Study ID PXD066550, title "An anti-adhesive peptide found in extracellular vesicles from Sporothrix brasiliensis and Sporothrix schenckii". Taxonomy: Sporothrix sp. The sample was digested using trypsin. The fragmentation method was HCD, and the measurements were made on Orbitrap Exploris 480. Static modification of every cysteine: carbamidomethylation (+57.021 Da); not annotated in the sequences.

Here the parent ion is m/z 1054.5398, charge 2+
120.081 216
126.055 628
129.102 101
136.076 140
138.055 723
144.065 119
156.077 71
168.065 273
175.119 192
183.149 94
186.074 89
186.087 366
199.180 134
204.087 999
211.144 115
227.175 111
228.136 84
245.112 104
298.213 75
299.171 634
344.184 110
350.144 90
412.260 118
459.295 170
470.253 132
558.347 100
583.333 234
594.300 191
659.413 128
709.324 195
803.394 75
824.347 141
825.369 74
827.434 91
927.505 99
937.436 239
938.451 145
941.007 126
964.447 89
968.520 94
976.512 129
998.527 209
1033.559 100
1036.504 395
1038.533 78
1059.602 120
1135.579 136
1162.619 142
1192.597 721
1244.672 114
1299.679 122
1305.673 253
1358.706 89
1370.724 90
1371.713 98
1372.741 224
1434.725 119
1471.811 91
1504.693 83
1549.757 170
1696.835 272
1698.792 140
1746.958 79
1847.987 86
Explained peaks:
* 175.119 = y1 +R
* 594.300 = y4 +QQY
* 709.324 = y5 +D
* 824.347 = y6 +D
* 937.436 = y7 +L
* 1036.504 = y8 +V
* 1135.579 = y9 +V
* 1192.597 = y10 +G
* 1305.673 = y11 +I
* 1434.725 = y12 +E
* 1549.757 = y13 +D
* 1696.835 = y14 +F
* 186.087 = b2 +AN
* 299.171 = b3 +L
* 412.260 = b4 +I
* 803.394 = b7 +FDE
* 120.081 = immonium F
* 136.076 = immonium Y
Peptide matches:
- ANLIFDEIGVVLDDQQYR (very high)
Calculated monoisotopic mass: 2107.0586 Da
Error: +3.1 ppm
Matched intensity: 38%
Backbone bonds with an ion: 14 of 17
Source protein: Vacuolar protein sorting-associated protein 13 (VPS13, A0ABP0CE24)
Protein positions: 314-331
Order taken from the database: A1-N2, Q15-Y17